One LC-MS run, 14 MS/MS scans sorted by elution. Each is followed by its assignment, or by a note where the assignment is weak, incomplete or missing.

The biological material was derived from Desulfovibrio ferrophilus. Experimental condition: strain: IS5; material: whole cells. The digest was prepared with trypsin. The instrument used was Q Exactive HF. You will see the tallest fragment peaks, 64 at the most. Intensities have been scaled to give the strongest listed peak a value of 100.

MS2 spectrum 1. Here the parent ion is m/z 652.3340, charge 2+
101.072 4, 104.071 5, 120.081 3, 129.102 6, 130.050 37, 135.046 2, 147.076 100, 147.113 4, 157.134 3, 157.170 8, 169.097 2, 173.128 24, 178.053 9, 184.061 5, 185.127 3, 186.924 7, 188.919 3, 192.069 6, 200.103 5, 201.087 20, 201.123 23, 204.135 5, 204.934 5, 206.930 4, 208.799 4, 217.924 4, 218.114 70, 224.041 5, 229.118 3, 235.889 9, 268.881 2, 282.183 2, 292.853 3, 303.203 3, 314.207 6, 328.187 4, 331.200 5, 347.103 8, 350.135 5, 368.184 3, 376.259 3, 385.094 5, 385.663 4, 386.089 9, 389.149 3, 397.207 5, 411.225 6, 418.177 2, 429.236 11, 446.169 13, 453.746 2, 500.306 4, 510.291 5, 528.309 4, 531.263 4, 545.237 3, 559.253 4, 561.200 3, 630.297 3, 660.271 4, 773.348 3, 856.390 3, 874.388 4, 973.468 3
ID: SLLDVGC[+71.0371]DVIAQ
Conf.: highly likely, 90%
Not ruled out: nothing close
Assigned peaks: 101.072: imm Q, 130.050: y1-NH3, 147.076: y1, 157.134: internal IA-CO, 173.128: a2, 185.127: internal IA, 200.103: y2-H2O, 201.087: y2-NH3, 201.123: b2, 218.114: y2, 229.118: internal LD, 314.207: b3, 328.187: internal LDV, 331.200: y3, 347.103: internal GC[+71.0371]D, 389.149: internal C[+71.0371]DV, 411.225: b4-H2O, 429.236: b4, 446.169: internal DVGC[+71.0371], 500.306: a5, 510.291: b5-H2O, 528.309: b5, 856.390: b8-H2O, 874.388: b8, 973.468: b9

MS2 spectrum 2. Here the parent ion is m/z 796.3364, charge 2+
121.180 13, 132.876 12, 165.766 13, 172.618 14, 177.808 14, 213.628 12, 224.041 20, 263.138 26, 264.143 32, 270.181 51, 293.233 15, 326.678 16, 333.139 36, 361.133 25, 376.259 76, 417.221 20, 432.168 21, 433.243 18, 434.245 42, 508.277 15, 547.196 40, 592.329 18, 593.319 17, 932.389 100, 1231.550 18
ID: C[+71.0371]WADIPC[+71.0371]EDGANR
Conf.: highly likely, 90%
Not ruled out: nothing close
Assigned peaks: 333.139: a2, 361.133: b2, 417.221: y4, 432.168: b3, 547.196: b4, 932.389: y8

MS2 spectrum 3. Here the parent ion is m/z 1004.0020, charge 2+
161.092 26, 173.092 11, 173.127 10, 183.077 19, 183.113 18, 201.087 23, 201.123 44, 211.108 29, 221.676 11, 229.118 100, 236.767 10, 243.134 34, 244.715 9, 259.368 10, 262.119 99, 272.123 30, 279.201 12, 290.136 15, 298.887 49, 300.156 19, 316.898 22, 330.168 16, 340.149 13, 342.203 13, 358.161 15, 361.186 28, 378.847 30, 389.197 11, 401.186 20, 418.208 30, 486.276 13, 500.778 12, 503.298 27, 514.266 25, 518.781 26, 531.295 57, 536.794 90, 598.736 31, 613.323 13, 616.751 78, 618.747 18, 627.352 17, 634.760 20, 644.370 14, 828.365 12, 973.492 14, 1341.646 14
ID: FNVGIIDDVTNTSLEVEAA
Conf.: almost certain, 99%
Not ruled out: nothing close
Mass error: +2.5 ppm; Matched intensity: 40%; Residues whose order the peaks leave open: F1-N2, D7-V9, T10-E15
Assigned peaks: 161.092: y2, 262.119: b2, 272.123: y3-H2O, 290.136: y3, 300.156: internal VEA, 330.168: internal SLE, 340.149: internal EVE-H2O, 342.203: internal IID, 358.161: internal EVE, 361.186: b3, 389.197: y4, 401.186: b4-NH3, 418.208: b4, 503.298: a5, 514.266: b5-NH3, 531.295: b5, 613.323: y6-H2O, 627.352: b6-NH3, 644.370: b6, 973.492: b9

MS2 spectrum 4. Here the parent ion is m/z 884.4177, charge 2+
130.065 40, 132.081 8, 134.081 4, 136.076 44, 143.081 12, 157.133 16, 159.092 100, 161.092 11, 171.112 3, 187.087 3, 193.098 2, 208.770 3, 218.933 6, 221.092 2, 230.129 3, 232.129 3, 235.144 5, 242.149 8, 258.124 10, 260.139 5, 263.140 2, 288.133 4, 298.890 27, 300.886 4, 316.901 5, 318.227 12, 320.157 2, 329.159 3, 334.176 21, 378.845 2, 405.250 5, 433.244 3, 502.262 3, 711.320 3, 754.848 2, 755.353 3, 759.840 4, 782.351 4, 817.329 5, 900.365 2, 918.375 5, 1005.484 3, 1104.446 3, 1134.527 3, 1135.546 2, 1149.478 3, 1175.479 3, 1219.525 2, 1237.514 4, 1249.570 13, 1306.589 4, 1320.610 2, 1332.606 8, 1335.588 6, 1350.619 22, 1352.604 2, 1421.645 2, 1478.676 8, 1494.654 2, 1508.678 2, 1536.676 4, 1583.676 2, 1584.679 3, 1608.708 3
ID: LGYVSVDRDEDTWAAA
Conf.: almost certain, 99%
Not ruled out: nothing close
Mass error: +5.5 ppm; Matched intensity: 60%; Residues whose order the peaks leave open: L1-G2, S5-V6, D7-D9
Assigned peaks: 136.076: imm Y, 143.081: y2-H2O, 159.092: imm W, 161.092: y2, 171.112: b2, 193.098: internal GY-CO, 221.092: internal GY, 230.129: internal WA-CO, 232.129: y3, 235.144: internal YV-CO, 258.124: internal WA, 260.139: internal TW-CO, 263.140: internal YV, 288.133: internal TW, 320.157: internal GYV, 329.159: internal WAA, 334.176: b3, 405.250: a4, 433.244: b4, 502.262: b5-H2O, 759.840: b13-H2O^2, 1005.484: b9, 1134.527: b10, 1149.478: y10, 1249.570: b11, 1332.606: b12-H2O, 1335.588: y12, 1350.619: b12, 1536.676: b13

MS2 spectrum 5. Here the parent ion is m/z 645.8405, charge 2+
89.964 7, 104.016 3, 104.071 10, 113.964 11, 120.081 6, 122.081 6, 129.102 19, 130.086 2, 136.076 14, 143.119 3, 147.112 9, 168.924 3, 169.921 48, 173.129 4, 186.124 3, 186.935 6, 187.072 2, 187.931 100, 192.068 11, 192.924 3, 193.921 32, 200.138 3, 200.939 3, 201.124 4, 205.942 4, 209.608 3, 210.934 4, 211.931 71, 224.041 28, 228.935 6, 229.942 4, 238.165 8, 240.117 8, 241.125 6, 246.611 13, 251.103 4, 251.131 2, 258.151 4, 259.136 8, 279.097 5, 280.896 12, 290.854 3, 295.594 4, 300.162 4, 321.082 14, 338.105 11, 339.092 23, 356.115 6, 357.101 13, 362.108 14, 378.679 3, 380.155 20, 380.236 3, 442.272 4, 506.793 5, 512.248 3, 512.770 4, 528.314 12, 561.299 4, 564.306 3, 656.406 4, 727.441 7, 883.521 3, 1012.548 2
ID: YDEGVAKPAGGVK
Conf.: highly likely, 90%
Not ruled out: nothing close
Mass error: +3.8 ppm; Matched intensity: 14%; Residues whose order the peaks leave open: G4-V5, P8-V12
Assigned peaks: 129.102: y1-H2O, 130.086: y1-NH3, 136.076: imm Y, 147.112: y1, 251.103: a2, 279.097: b2, 442.272: y10^2, 506.793: y11^2, 528.314: y6, 564.306: y12^2, 656.406: y7, 727.441: y8, 883.521: y10

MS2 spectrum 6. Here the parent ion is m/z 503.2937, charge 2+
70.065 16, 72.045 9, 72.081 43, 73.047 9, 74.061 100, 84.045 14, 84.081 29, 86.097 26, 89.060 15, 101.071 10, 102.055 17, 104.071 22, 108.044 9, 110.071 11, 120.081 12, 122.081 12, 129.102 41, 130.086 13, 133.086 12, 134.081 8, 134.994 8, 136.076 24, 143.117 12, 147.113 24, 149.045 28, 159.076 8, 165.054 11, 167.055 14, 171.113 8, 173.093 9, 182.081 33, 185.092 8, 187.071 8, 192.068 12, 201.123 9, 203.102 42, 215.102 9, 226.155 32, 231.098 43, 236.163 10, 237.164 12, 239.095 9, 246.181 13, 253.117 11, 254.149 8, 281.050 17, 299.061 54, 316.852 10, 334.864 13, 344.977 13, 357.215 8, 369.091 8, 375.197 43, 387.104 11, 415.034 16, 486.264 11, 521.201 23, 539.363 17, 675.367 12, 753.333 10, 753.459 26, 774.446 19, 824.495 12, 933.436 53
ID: RVALVVDAY
Conf.: less likely, 30%
Not ruled out: none of these (more likely than not, 70%)
Assigned peaks: 72.081: imm V, 86.097: imm L/I, 136.076: imm Y, 182.081: y1, 253.117: y2, 539.363: b5, 753.459: b7, 824.495: b8

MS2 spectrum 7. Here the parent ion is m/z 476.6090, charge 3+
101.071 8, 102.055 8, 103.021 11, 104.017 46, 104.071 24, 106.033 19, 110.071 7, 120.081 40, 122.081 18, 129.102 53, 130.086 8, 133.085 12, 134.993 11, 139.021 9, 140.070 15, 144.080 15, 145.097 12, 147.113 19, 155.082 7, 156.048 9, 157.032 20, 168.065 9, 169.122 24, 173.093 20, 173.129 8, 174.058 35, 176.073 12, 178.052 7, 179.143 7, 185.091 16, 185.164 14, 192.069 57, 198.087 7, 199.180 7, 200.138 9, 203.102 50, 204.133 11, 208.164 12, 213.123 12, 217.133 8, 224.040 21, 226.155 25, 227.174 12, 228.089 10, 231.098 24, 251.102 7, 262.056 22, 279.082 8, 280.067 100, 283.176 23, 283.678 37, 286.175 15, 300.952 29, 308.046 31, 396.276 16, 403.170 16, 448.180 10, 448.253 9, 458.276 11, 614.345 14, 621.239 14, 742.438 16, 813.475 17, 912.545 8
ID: TETALVAPKEALGK
Conf.: more likely than not, 80%
Not ruled out: none of these (less likely, 20%)
Assigned peaks: 102.055: imm E, 129.102: y1-H2O, 130.086: y1-NH3, 147.113: y1, 203.102: a2, 204.133: y2, 231.098: b2, 742.438: y7, 813.475: y8, 912.545: y9

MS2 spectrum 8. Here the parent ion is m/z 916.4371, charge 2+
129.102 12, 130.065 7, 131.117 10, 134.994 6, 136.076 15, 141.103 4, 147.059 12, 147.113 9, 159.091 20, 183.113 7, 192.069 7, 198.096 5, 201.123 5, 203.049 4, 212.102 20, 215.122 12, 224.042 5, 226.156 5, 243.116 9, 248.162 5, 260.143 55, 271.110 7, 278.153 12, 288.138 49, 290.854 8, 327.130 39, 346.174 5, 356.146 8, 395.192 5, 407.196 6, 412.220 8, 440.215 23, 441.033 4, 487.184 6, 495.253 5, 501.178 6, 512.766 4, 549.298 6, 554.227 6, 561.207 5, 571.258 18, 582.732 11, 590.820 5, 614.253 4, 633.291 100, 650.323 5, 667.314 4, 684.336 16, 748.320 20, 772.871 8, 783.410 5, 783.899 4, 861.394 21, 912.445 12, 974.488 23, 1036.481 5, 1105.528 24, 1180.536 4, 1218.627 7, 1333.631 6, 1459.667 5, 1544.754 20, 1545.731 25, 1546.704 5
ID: IC[+71.0371]PNDLMILDPEEMK
Conf.: highly likely, 90%
Not ruled out: nothing close
Assigned peaks: 129.102: y1-H2O, 147.113: y1, 212.102: internal PN, 260.143: a2, 278.153: y2, 288.138: b2, 327.130: internal PND, 356.146: internal PEE, 407.196: y3, 440.215: internal PNDL, 487.184: internal PEEM, 501.178: internal C[+71.0371]PND, 571.258: internal PNDLM, 633.291: y5, 684.336: internal PNDLMI, 748.320: y6, 772.871: y13^2, 861.394: y7, 974.488: y8, 1105.528: y9, 1333.631: y11

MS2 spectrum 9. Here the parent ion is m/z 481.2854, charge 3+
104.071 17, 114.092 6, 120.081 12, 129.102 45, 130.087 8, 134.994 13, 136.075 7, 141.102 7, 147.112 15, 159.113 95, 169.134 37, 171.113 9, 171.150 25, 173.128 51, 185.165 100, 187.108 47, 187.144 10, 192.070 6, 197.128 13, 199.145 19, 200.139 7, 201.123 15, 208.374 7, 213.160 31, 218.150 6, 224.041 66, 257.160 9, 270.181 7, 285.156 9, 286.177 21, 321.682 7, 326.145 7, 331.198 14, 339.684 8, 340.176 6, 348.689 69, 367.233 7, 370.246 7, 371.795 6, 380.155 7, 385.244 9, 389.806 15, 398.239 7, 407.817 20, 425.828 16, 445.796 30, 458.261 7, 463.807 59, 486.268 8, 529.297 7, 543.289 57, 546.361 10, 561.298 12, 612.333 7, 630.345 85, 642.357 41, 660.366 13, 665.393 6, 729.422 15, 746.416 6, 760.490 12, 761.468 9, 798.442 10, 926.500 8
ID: SVVVLGAGVVGTNAAK
Conf.: highly likely, 90%
Not ruled out: nothing close
Mass error: +3.0 ppm; Matched intensity: 35%; Residues whose order the peaks leave open: S1-V2, L5-V9, G11-A14
Assigned peaks: 129.102: y1-H2O, 130.087: y1-NH3, 147.112: y1, 159.113: a2, 187.108: b2, 200.139: y2-H2O, 201.123: y2-NH3, 218.150: y2, 270.181: internal VLG, 285.156: internal GAGV, 286.177: b3, 321.682: y7-H2O^2, 367.233: b4-H2O, 385.244: b4, 486.268: y5-H2O, 529.297: y12^2, 543.289: y6-H2O, 561.298: y6, 642.357: y7-H2O, 660.366: y7, 665.393: b8-H2O, 798.442: y9-H2O, 926.500: y11-H2O

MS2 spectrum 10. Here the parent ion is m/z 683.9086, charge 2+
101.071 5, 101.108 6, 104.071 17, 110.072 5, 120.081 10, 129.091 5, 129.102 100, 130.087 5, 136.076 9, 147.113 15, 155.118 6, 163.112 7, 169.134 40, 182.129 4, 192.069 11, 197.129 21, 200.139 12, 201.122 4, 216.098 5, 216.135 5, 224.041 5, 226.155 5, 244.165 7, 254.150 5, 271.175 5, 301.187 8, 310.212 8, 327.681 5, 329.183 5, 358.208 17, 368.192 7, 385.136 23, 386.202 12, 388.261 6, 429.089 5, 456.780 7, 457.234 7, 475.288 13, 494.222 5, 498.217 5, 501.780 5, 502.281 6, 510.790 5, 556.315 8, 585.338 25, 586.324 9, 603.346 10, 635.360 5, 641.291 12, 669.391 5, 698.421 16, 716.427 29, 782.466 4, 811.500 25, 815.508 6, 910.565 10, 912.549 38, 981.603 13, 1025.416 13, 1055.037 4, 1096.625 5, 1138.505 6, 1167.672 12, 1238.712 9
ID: KAADAVLLGAVGGPK
Conf.: almost certain, 99%
Not ruled out: nothing close
Mass error: +3.4 ppm; Matched intensity: 48%; Residues whose order the peaks leave open: G9-V11
Assigned peaks: 101.108: a1, 129.102: y1-H2O, 130.087: y1-NH3, 147.113: y1, 182.129: b2-H2O, 200.139: b2, 226.155: y2-H2O, 244.165: y2, 254.150: b3-NH3, 271.175: b3, 301.187: y3, 358.208: y4, 368.192: b4-H2O, 386.202: b4, 457.234: b5, 556.315: b6, 585.338: y7, 669.391: b7, 698.421: y8, 782.466: b8, 811.500: y9, 910.565: y10, 981.603: y11, 1096.625: y12, 1167.672: y13, 1238.712: y14

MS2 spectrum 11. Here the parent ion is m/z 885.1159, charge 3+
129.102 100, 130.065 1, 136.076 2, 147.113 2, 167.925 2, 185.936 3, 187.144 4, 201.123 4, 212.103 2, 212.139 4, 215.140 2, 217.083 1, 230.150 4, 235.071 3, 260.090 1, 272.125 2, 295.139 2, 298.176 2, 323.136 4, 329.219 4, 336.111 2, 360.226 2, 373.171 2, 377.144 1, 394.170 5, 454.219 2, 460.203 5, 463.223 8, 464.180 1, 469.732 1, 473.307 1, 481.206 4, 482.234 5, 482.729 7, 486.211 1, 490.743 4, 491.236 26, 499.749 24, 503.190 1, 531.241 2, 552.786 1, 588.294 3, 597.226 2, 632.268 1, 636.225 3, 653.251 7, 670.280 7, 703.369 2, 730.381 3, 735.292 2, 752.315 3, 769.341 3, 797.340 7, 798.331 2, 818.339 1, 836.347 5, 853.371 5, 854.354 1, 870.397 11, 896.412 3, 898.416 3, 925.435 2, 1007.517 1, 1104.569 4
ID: TITYLEIVSEVGDEPNYDAAIAAAK
Conf.: highly likely, 90%
Not ruled out: nothing close
Mass error: +3.3 ppm; Matched intensity: 38%; Residues whose order the peaks leave open: T1-I2, T3-E14, N16-A20
Assigned peaks: 129.102: y1-H2O, 136.076: imm Y, 147.113: y1, 187.144: a2, 201.123: y2-NH3, 215.140: b2, 298.176: b3-H2O, 360.226: y4, 473.307: y5, 552.786: y11^2, 703.369: b6-H2O, 1007.517: y10, 1104.569: y11

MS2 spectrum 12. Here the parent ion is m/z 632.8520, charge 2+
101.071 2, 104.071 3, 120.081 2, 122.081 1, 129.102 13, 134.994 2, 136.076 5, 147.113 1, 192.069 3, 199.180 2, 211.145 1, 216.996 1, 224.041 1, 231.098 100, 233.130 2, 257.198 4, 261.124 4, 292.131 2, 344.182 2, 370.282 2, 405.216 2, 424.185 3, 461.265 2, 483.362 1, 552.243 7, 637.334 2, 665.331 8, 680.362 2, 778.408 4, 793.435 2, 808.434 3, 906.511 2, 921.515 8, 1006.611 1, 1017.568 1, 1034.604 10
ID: KKPYYQIIPD
Conf.: more likely than not, 65%
Not ruled out: none of these (less likely, 35%)
Assigned peaks: 101.071: imm Q, 136.076: imm Y, 211.145: internal IP, 231.098: y2, 233.130: internal PY-CO, 257.198: b2, 261.124: internal PY, 292.131: internal YQ, 344.182: y3, 405.216: internal YQI, 424.185: internal PYY, 461.265: b7^2, 552.243: internal PYYQ, 665.331: internal PYYQI, 808.434: b6, 921.515: b7, 1006.611: a8, 1017.568: b8-NH3, 1034.604: b8

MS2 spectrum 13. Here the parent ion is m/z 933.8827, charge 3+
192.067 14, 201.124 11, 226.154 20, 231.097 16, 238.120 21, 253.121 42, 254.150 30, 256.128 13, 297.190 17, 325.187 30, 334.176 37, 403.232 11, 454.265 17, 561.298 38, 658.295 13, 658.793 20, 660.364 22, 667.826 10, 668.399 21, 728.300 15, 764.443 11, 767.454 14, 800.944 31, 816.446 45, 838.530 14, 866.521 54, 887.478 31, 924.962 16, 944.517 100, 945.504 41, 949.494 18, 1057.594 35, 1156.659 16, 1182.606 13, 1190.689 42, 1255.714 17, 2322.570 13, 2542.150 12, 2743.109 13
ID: GGRGVLLGGVPGVAPASVVVLGAGVVGTNAAK
Conf.: highly likely, 90%
Not ruled out: nothing close
Mass error: +4.7 ppm; Matched intensity: 58%; Residues whose order the peaks leave open: G1-G9, P11-A14, P15-V18, G24-V25, G27-T28, N29-K32
Assigned peaks: 201.124: y2-NH3, 238.120: internal PAS-H2O, 254.150: internal GVP, 256.128: internal PAS, 325.187: internal PGVA, 403.232: y4, 454.265: internal PASVV, 561.298: y6, 660.364: y7, 764.443: b18-NH3^2, 767.454: b9, 816.446: y9, 866.521: b10, 887.478: y10, 944.517: y11, 1057.594: y12, 1156.659: y13, 1190.689: b14, 1255.714: y14

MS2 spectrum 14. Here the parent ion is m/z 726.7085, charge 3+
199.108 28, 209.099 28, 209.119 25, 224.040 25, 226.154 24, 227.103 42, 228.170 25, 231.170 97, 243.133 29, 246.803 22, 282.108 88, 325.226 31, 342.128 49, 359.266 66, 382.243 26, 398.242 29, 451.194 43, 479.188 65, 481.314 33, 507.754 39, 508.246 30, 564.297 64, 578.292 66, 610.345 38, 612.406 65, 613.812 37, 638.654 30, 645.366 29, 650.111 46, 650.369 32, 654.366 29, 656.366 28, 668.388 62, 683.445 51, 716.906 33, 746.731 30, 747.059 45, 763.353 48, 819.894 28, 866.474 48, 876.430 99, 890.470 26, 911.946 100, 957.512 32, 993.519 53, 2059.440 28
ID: YLTEALRDLPESSHLYNR via the M+1 peak
Conf.: about even, 50%
Not ruled out: none of these (about even, 50%)
Assigned peaks: 578.292: b5, 876.430: y7